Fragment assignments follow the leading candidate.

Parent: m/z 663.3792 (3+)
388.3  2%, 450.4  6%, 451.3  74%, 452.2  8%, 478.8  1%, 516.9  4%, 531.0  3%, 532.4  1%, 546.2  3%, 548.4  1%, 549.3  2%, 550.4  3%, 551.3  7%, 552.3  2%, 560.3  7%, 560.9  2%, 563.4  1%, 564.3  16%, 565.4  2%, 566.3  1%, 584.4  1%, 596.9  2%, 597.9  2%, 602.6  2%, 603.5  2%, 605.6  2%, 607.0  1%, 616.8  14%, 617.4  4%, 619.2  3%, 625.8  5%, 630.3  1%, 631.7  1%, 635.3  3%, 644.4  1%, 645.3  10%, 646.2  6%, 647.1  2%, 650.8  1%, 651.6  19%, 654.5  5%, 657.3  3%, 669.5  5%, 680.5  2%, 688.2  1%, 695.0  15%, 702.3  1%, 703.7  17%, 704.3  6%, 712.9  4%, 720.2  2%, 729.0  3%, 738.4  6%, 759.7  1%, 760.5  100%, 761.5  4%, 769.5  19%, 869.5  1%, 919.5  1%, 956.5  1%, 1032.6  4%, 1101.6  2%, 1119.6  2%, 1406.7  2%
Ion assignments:
y1	451.3
y1 iso1	452.2
b7(2+)	516.9
b8-H2O(2+)	551.3
b8(2+)	560.3
y2	564.3
y2 iso1	565.4
b9-H2O(2+)	616.8
b9(2+)	625.8
y3	651.6
b10(2+)	669.5
b11-H2O(2+)	703.7
b11(2+)	712.9
y4	738.4
b12-H2O(2+)	760.5
b12(2+)	769.5
y6	956.5
b7	1032.6
b8-H2O	1101.6
b8	1119.6
Match: (+304.21)-LLESGDLSMSSIK(+304.21)
How sure: very high, 99%
Error: +0.0 ppm
Intensity explained: 72%
Protein match: AP-3 complex subunit delta-1 (AP3D1, O14617)
Protein's organism: Homo sapiens
Neutral mass: 1987.116 Da
Stretches of unproven order: L1-L7

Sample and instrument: The sample comes from Homo sapiens. Conditions of this sample: strain: neuroblastoma cell line expressing inducible ALK-BirA*; material: cells; extract: streptavidin pull-down of biotinylated proteins. The protease here was trypsin. Instrument: Orbitrap Fusion Lumos, CID. MS2 resolution: low (0.5 m/z tolerance).